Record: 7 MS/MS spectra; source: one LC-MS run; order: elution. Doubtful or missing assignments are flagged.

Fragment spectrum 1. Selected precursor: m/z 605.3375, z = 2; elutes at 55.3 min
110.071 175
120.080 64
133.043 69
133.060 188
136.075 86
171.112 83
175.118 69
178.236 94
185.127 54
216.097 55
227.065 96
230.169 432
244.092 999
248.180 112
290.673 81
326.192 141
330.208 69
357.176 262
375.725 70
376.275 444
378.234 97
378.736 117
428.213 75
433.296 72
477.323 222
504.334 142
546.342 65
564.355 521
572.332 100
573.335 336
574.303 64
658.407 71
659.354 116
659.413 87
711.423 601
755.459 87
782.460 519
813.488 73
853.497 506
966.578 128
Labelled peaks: 376.28 = y1; 477.32 = y2; 564.36 = y3; 711.42 = y4; 782.46 = y5; 853.50 = y6; 966.58 = y7; 244.09 = b2; 357.18 = b3; 428.21 = b4; 546.34 = y3-18; 227.07 = b2-17; 216.10 = a2; 185.13 = int(IA); 120.08 = immonium F; 230.17 = intact tag
ID: DQIAAFSTK(+229.16)
Confidence: near certain
Runners-up: none
Cleavages seen: 7 of 8 | Neutral mass: 1208.660 Da

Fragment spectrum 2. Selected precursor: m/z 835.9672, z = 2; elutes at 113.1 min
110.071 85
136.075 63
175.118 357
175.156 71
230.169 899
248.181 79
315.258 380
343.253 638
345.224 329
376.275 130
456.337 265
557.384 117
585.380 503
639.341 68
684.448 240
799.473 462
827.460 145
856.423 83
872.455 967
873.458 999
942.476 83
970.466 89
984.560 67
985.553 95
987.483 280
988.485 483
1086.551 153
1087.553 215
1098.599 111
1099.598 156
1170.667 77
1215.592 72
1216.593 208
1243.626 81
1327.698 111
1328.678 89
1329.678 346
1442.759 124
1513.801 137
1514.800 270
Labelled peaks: 175.12 = y1; 345.22 = y3; 872.46 = y8; 987.48 = y9; 1086.55 = y10; 1215.59 = y11; 1328.68 = y12; 343.25 = b1; 456.34 = b2; 585.38 = b3; 684.45 = b4; 799.47 = b5; 984.56 = b7; 1098.60 = b8; 315.26 = a1; 557.38 = a3; 827.46 = prec-17^2; 230.17 = intact tag; 873.46 = y8 iso1
ID: (+229.16)-LIEVN(+0.98)GQNVEGLR
Confidence: near certain
Runners-up: none
Cleavages seen: 9 of 12 | Neutral mass: 1669.920 Da

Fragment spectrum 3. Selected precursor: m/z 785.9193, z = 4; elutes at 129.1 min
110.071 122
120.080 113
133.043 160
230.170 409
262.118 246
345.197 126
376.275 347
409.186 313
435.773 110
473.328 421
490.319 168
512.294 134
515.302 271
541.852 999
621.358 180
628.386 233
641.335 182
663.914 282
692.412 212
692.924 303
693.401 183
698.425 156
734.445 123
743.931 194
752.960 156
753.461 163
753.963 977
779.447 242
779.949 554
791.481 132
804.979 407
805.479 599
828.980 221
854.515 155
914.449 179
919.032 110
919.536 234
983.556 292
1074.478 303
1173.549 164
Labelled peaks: 512.29 = y4; 641.34 = y5; 914.45 = y7; 1074.48 = y8; 1173.55 = y9; 345.20 = b1; 515.30 = b3; 628.39 = b4; 541.85 = b6^2; 663.91 = b8^2; 804.98 = b11^2; 854.52 = b12^2; 919.03 = b13^2; 983.56 = b14^2; 110.07 = immonium H; 120.08 = immonium F; 133.04 = immonium C(cam); 230.17 = intact tag; 805.48 = b11^2 iso1; 919.54 = b13^2 iso1
ID: (+229.16)-DLGIPK(+229.16)PFGPQVEEVC(+57.02)C(+57.02)LETHVR as its M+2 isotope
Confidence: near certain
Runners-up: none
Cleavages seen: 13 of 22 | Neutral mass: 3139.648 Da (M+2 peak)

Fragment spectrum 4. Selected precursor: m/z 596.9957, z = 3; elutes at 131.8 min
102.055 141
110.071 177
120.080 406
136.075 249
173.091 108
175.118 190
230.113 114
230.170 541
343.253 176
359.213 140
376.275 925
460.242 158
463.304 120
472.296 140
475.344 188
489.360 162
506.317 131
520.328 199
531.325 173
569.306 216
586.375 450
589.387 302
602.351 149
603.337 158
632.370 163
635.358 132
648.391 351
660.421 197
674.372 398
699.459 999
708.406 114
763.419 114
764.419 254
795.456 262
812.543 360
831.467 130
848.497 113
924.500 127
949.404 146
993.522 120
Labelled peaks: 175.12 = y1; 531.33 = y5; 632.37 = y6; 831.47 = y8; 359.21 = b1; 472.30 = b2; 603.34 = b3; 674.37 = b4; 102.06 = immonium E; 230.17 = intact tag
ID: (+229.16)-EIMAPWAQTVVTGR as its M+1 isotope
Confidence: near certain
Runners-up: none
Cleavages seen: 8 of 13 | Neutral mass: 1787.965 Da (M+1 peak)

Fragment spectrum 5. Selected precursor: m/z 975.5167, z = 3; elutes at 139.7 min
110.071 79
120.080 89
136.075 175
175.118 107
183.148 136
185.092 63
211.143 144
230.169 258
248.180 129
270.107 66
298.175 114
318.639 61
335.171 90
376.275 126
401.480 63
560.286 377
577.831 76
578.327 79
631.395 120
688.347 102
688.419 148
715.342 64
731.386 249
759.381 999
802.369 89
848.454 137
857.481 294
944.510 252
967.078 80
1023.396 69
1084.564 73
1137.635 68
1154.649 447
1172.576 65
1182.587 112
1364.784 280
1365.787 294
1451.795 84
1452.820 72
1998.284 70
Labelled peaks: 175.12 = y1; 857.48 = y9; 944.51 = y10; 1154.65 = y12; 577.83 = y12^2; 1364.78 = y14; 560.29 = b3; 688.35 = b5; 759.38 = b6; 1182.59 = b11; 731.39 = a6; 183.15 = int(PL-28); 185.09 = int(SP); 211.14 = int(PL); 298.18 = int(SPL); 136.08 = immonium Y; 230.17 = intact tag; 1365.79 = y14 iso1
ID: (+229.16)-NTN(+0.98)AGAPPGTAYQSPLPLSPGSLSAVAR
Confidence: toss-up
Runners-up: (+229.16)-N(+0.98)TNAGAPPGTAYQSPLPLSPGSLSAVAR [long shot]
Same sequence; the site is what is uncertain.
Neutral mass: 2923.528 Da

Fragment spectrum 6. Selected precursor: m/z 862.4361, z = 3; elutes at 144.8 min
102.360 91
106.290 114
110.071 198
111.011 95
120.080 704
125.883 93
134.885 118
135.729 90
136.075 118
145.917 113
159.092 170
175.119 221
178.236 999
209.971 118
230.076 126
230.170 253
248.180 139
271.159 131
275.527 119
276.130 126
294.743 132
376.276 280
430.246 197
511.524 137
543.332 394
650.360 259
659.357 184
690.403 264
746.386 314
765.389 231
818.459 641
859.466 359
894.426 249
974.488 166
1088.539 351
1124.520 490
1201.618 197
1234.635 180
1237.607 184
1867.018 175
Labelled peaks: 175.12 = y1; 650.36 = y5; 765.39 = y6; 894.43 = y7; 1124.52 = y9; 1237.61 = y10; 659.36 = b4; 746.39 = b5; 859.47 = b6; 974.49 = b7; 1088.54 = b8; 1201.62 = b9; 230.08 = int(N(+0.98)N); 120.08 = immonium F; 136.08 = immonium Y; 230.17 = intact tag
ID: (+229.16)-SVNESLN(+0.98)NLFITEEDYQALR
Confidence: very likely
Runners-up: (+229.16)-SVNESLNN(+0.98)LFITEEDYQALR [long shot]
Same sequence; the site is what is uncertain.
Cleavages seen: 12 of 19 | Neutral mass: 2584.286 Da

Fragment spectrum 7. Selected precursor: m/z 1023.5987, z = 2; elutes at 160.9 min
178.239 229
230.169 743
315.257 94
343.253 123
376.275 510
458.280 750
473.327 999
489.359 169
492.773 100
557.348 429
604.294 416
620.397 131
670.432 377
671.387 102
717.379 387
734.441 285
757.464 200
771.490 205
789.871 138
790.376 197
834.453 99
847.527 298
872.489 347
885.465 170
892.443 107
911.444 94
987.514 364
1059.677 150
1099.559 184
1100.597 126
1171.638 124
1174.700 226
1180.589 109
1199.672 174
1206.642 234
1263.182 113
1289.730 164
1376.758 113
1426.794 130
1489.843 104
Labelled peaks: 376.28 = y1; 489.36 = y2; 620.40 = y3; 734.44 = y4; 847.53 = y5; 1059.68 = y7; 1174.70 = y8; 1289.73 = y9; 1376.76 = y10; 1489.84 = y11; 343.25 = b1; 458.28 = b2; 557.35 = b3; 670.43 = b4; 757.46 = b5; 872.49 = b6; 987.51 = b7; 1100.60 = b8; 1199.67 = b9; 1426.79 = b11; 315.26 = a1; 230.17 = intact tag
ID: (+229.16)-LDVLSN(+0.98)DLVINMLK(+229.16)
Confidence: near certain
Runners-up: none
Cleavages seen: 13 of 13 | Neutral mass: 2045.183 Da

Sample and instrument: Source organism: Felis catus. Experimental condition: material: kidney cortex. Digestion: trypsin. Instrument for these spectra: Orbitrap Fusion Lumos.